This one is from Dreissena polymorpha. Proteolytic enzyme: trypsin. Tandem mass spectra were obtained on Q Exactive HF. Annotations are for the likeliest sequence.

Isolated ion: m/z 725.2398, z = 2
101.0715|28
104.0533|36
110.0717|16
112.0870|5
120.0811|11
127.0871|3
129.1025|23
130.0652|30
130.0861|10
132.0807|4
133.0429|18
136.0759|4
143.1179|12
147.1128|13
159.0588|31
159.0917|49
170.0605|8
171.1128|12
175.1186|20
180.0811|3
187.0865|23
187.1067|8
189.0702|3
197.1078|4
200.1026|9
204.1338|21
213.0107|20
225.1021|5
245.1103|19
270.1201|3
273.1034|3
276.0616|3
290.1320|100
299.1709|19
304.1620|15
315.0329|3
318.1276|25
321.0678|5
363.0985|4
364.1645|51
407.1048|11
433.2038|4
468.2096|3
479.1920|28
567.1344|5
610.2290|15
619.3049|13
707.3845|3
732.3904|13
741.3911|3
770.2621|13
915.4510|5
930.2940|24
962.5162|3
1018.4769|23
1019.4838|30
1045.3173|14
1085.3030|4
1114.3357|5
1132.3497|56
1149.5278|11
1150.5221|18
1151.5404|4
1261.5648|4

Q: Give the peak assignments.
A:
ion	m/z
y1 +K	147.11
y2 +G	204.13
y3 +C[+57.0215]	364.16
y4 +D	479.19
y5 +M	610.23
y6 +C[+57.0215]	770.26
y7 +C[+57.0215]	930.29
y8 +D	1045.32
y9 +S	1132.35
b2 +MW	318.13
y1-H2O	129.10
y1-NH3	130.09
y2-NH3	187.11
y9-H2O	1114.34
a2	290.13
internal-C[+57.0215]C[+57.0215]	321.07
internal-SDC[+57.0215]	363.10
internal-C[+57.0215]MD	407.10
internal-DC[+57.0215]C[+57.0215]M	567.13
imm(M)	104.05
imm(C(cam))	133.04
imm(W)	159.09

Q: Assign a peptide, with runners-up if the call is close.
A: MWSDC[+57.0215]C[+57.0215]MDC[+57.0215]GK - 99%
Another precursor seems to contribute: VAQMGNDLSVEER, charge 2, m/z 724.34; its peaks: b2 171.11, y1 175.12, b3 299.17, y2 304.16, y3 433.20, y5 619.30, y6 732.39, y9 1018.48